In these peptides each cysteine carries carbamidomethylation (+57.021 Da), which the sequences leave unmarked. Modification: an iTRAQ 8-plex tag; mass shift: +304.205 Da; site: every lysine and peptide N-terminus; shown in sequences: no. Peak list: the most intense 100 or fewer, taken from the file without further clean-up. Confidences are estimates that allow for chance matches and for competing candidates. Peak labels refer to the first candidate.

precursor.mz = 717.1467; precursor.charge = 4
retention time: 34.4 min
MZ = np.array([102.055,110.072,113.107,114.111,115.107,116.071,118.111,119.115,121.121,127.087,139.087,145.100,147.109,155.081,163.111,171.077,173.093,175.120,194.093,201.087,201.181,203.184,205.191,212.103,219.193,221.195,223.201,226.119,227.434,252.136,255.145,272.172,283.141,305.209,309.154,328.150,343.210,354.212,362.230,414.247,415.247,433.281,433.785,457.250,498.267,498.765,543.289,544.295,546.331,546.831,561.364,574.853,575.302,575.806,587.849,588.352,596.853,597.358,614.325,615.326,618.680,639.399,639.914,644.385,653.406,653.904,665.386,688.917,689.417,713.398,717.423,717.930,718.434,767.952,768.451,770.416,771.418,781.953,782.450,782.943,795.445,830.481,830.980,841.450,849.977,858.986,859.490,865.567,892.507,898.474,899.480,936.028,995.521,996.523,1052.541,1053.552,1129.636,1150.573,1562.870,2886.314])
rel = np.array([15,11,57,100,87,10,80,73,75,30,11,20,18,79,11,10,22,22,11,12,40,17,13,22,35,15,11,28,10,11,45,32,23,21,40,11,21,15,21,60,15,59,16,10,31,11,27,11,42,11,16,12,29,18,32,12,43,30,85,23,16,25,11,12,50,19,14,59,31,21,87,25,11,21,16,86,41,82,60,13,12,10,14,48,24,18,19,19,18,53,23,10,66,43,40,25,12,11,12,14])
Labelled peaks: 175.12 y1 +R, 272.17 y2 +P, 343.21 y3 +A, 414.25 y4 +A, 543.29 y5 +E, 614.33 y6 +A, 713.40 y7 +V, 770.42 y8 +G, 841.45 y9 +A, 898.47 y10 +G, 995.52 y11 +P, 498.27 y11^2, 1052.54 y12 +G, 575.30 y13^2 +P, 362.23 b1 +G, 865.57 b3 +AK, 433.28 b3^2, 546.33 b5^2 +PE, 596.85 b6^2 +T, 653.41 b7^2 +L, 688.92 b8^2 +A, 1562.87 b10 +GE, 781.95 b10^2, 830.48 b11^2 +P, 858.99 b12^2 +G, 936.03 b14^2 +PG, 255.15 y2-17, 587.85 b6-18^2, 644.39 b7-18^2, 849.98 b12-18^2, 127.09 internal-PG-28, 155.08 internal-PG, 173.09 internal-AE-28, 201.09 internal-AE, 212.10 internal-GPG, 226.12 internal-PGA, 252.14 internal-PGP, 283.14 internal-GPGA, 309.15 internal-PGPG, 328.15 internal-PET, 102.06 immonium E, 113.11 reporter ion, 114.11 reporter ion, 115.11 reporter ion, 118.11 reporter ion, 119.12 reporter ion, 121.12 reporter ion, 415.25 y4+i, 433.79 b3^2+i, 498.77 y11^2+i, 544.30 y5+i, 546.83 b5^2+i, 575.81 y13^2+i, 588.35 b6-18^2+i, 597.36 b6^2+i, 615.33 y6+i, 653.90 b7^2+i, 689.42 b8^2+i, 771.42 y8+i, 782.45 b10^2+i, 830.98 b11^2+i, 859.49 b12^2+i, 899.48 y10+i, 996.52 y11+i, 1053.55 y12+i
Sequences that fit:
1) GAKPETLAGEPGPGPGAGVAEAAPR	confident, 99%
Calculated mass: 2864.5606 Da
Bond coverage: 21 of 24
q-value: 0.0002
Order not shown by the fragments: A2-K3, P4-E5, G9-E10

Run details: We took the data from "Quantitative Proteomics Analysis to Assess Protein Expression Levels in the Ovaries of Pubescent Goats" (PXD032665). Sample from Capra hircus. Sample conditions: strain: Anhui white goat; material: ovary; itraq mix: prepubertal and pubertal ovaries. Enzyme: trypsin. Recorded on Q Exactive HF.